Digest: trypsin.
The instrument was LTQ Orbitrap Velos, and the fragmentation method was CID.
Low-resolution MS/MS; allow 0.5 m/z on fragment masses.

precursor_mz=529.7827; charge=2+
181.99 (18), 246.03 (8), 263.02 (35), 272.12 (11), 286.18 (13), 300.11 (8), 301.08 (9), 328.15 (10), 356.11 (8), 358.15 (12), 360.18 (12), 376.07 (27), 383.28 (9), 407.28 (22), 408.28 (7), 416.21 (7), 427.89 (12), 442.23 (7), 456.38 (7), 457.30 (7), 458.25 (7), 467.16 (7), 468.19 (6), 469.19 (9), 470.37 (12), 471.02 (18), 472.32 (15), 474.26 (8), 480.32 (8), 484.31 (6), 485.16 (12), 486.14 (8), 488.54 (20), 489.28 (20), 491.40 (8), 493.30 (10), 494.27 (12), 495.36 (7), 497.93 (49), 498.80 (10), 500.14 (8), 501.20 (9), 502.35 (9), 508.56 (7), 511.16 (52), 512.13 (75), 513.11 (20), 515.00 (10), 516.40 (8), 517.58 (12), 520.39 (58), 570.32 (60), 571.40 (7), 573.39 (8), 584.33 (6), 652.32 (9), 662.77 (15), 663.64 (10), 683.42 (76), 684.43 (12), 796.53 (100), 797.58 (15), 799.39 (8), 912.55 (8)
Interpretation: DM[+15.9949]ILYFLK - secure, 99%
Formula: C51H79N9O13S | Precursor error: -0.9 ppm | Share of listed intensity explained: 45% | Bond coverage: 7 of 7 | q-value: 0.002 | Neutral mass: 1057.551 Da | Order not shown by the fragments: none
Peak assignments: 407.28 [y3 +FLK]; 570.32 [y4 +Y]; 683.42 [y5 +L]; 796.53 [y6 +I]; 472.32 [y7^2+ +M[+15.9949]]; 263.02 [b2 +DM[+15.9949]]; 376.07 [b3 +I]; 489.28 [b4 +L]; 652.32 [b5 +Y]; 799.39 [b6 +F]; 912.55 [b7 +L]; 246.03 [b2-17]; 358.15 [b3-18]; 520.39 [precursor-18^2+]; 408.28 [y3 13C]; 571.40 [y4 13C]; 684.43 [y5 13C]; 797.58 [y6 13C]